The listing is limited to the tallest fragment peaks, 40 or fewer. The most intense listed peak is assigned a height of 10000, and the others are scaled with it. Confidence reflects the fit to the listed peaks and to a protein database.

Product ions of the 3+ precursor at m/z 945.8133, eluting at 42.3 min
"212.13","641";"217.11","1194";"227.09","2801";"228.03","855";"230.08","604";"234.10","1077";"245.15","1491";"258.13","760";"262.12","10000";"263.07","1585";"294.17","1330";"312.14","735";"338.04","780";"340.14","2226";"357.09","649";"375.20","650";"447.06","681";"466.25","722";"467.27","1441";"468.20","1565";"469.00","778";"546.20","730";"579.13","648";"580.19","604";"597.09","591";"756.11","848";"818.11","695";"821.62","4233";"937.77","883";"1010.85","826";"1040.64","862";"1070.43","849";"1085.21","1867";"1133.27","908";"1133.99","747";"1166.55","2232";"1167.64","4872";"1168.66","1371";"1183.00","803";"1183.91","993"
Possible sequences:
1) FNIPVSGTHAHALVQAYRDEYTAFK 0.90
Modified residues: none
Molecular formula: C130H191N35O37
Monoisotopic mass: 2834.4140 Da
Mass error: +1.4 ppm
Cleavages seen: 7 of 24
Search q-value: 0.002
Source protein: Nicotinate phosphoribosyltransferase (pncB, O32090)
Location: 196-220
Observed mass: 2834.418 Da
Labelled peaks: a2+ 234.10, b2-NH3+ 245.15, b2+ 262.12, y2+ 294.17, b3-H2O+ 357.09, b3+ 375.20, y4+ 466.25, y20+++ 756.11, y17++ 1010.85, y20++ 1133.27, y21++ 1183.00

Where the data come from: The sample was sourced from Bacillus subtilis subsp. subtilis NCIB 3610 = ATCC 6051 = DSM 10. Experimental condition: strain: NCIB 3610; material: pellicle biofilm cells; time: 32 h. Digestion of the proteins employed trypsin. Dissociation method: HCD. Fragment m/z values are accurate only to about 0.5.